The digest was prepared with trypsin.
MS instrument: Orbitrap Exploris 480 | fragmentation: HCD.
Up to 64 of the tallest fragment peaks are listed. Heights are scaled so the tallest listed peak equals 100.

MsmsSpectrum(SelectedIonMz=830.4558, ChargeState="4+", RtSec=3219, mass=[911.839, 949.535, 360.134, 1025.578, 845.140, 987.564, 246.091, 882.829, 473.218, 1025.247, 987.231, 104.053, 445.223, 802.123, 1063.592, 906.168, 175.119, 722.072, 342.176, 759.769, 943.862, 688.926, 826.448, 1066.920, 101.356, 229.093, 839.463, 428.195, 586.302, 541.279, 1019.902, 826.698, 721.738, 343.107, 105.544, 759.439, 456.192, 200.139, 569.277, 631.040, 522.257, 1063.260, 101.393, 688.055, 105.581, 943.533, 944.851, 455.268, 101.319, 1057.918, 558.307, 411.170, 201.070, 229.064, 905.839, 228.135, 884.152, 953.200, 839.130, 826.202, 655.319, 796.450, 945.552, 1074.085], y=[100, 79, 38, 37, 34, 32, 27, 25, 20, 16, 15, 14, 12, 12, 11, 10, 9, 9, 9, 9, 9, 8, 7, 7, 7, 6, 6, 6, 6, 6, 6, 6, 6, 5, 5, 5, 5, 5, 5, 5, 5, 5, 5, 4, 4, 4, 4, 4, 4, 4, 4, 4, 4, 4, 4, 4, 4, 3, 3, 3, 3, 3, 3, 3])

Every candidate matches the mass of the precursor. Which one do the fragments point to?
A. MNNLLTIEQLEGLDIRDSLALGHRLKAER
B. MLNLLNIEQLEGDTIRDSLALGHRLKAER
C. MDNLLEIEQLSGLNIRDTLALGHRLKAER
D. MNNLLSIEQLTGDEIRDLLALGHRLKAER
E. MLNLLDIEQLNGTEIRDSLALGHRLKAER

It's D: MNNLLSIEQLTGDEIRDLLALGHRLKAER. The b and y ions that match come to 11 for A, 5 for B, 3 for C, 19 for D and 5 for E.

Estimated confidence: firm, 99%
Interpreted peaks: 104.053 M immonium, 175.119 y1, 200.139 int KA, 228.135 int NL, 229.064 b2-NH3, 229.093 int NN, 246.091 b2, 342.176 int NNL, 343.107 b3-NH3, 360.134 b3, 445.223 a4, 455.268 y7²⁺, 456.192 b4-NH3, 473.218 b4, 558.307 a5, 569.277 b5-NH3, 586.302 b5, 655.319 b6-H2O, 688.055 y18³⁺, 688.926 y12²⁺, 721.738 y19³⁺, 722.072 y19³⁺ M+1, 759.439 y20³⁺, 759.769 y20³⁺ M+1, 802.123 y21³⁺, 826.202 precursor-NH3⁴⁺, 826.448 precursor-NH3⁴⁺ M+1, 826.698 precursor-NH3⁴⁺ M+2, 845.140 y22³⁺, 882.829 y23³⁺, 911.839 y24³⁺, 945.552 y16²⁺, 949.535 y25³⁺, 987.231 y26³⁺, 987.564 y26³⁺ M+1, 1025.247 y27³⁺, 1025.578 y27³⁺ M+1, 1063.260 y28³⁺, 1063.592 y28³⁺ M+1